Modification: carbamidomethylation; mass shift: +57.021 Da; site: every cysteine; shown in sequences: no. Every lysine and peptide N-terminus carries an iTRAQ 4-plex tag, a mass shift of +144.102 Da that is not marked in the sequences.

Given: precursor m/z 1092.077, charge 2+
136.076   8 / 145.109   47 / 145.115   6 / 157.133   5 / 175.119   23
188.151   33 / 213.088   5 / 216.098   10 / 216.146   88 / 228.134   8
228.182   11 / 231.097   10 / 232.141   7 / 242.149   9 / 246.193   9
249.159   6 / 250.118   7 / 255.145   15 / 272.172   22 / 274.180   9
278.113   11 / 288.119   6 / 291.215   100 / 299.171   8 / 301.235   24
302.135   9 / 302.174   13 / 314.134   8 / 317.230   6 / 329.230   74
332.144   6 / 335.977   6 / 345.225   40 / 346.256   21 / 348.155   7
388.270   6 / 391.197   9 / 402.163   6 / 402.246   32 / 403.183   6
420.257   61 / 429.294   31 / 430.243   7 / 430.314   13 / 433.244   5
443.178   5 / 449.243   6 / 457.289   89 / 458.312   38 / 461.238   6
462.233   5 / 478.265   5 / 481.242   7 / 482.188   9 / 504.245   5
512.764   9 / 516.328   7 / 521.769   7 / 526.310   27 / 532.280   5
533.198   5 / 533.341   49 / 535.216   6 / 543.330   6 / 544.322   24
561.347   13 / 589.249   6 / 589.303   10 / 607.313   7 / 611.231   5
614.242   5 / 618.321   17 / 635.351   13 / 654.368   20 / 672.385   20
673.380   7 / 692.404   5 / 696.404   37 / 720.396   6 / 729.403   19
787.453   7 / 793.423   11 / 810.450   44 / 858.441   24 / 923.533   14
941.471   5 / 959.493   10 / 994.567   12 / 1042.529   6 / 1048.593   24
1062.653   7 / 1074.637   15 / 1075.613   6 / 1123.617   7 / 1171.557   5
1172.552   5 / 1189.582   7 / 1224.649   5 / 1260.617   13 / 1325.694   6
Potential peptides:
  ALQSQGETTEAINYLEK (0.99)
Modifications: only the fixed ones
Monoisotopic mass: 2182.1361 Da
Intensity explained: 68%
Source protein: Tetratricopeptide repeat protein 29 (Ttc29, Q80VM3)
Taxon: Mus musculus
Peak labels: {"136.076": "imm(Y)", "145.109": "intact tag", "188.151": "a1", "213.088": "internal ET-H2O", "216.098": "internal QS", "216.146": "b1", "228.134": "internal IN", "231.097": "internal ET", "242.149": "internal LQ", "250.118": "internal NY-CO", "278.113": "internal NY", "288.119": "internal GET", "291.215": "y1", "299.171": "internal AIN", "301.235": "a2", "302.135": "internal TEA", "314.134": "internal ETT-H2O", "329.230": "b2", "332.144": "internal ETT", "391.197": "internal INY", "402.163": "internal SQGE", "402.246": "y2-H2O", "403.183": "internal TTEA", "420.257": "y2", "429.294": "a3", "457.289": "b3", "462.233": "internal AINY", "516.328": "a4", "526.310": "b4-H2O", "533.341": "y3", "544.322": "b4", "654.368": "b5-H2O", "672.385": "b5", "696.404": "y4", "729.403": "b6", "793.423": "y5-NH3", "810.450": "y5", "858.441": "b7", "923.533": "y6", "941.471": "b8-H2O", "959.493": "b8", "994.567": "y7", "1042.529": "b9-H2O", "1123.617": "y8", "1172.552": "b10-NH3", "1189.582": "b10", "1224.649": "y9", "1260.617": "b11", "1325.694": "y10"}

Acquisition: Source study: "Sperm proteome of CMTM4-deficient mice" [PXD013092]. The sample analysed here came from Mus musculus. Sample details: material: sperm; itraq mix: Cmtm4 knockout and wild type. The digest was prepared with trypsin. Tandem mass spectra were obtained on Q Exactive.